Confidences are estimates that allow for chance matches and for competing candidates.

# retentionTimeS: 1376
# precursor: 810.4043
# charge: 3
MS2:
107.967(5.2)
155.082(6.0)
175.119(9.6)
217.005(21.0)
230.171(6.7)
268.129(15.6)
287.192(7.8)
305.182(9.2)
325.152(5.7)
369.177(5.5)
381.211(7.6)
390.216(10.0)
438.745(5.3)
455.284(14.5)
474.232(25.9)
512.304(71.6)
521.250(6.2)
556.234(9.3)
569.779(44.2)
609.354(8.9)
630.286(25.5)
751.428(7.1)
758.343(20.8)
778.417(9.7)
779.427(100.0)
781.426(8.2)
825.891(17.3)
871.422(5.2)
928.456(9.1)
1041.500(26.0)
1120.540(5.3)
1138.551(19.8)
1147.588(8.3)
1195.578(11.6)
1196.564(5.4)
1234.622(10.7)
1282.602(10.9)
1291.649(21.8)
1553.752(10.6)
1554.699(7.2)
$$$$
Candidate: (+229.16)-GPAGPP(+15.99)GPP(+15.99)GTSGPPGLQGMPGER
Probability correct: 0.40
Runners-up: other [0.60]
Precursor neutral mass: 2428.191 Da
Fragment ions: y1 at 175.12, y10 at 1041.50, y11 at 1138.55, y11 2+ at 569.78, y12 at 1195.58, y13 at 1282.60, y16 at 1553.75, y17 2+ at 825.89, b1 at 287.19, b3 at 455.28, b4 at 512.30, b5 at 609.35, b7 at 779.43, b11 at 1147.59, b12 at 1234.62, b13 at 1291.65, y11-H2O at 1120.54, a7 at 751.43, GP internal at 155.08, GPP(+15.99) internal at 268.13, GPP(+15.99)G internal at 325.15, PP(+15.99)GT internal at 369.18, whole tag at 230.17

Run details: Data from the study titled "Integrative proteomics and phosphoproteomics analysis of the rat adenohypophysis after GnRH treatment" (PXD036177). Sampled organism(s): Rattus norvegicus. Sample details: material: adenohypophysis; multiplexed conditions: negative control and GnRH (gonadorelin) treated. The digesting enzyme was trypsin. The instrument was Q Exactive HF, and the fragmentation method was HCD.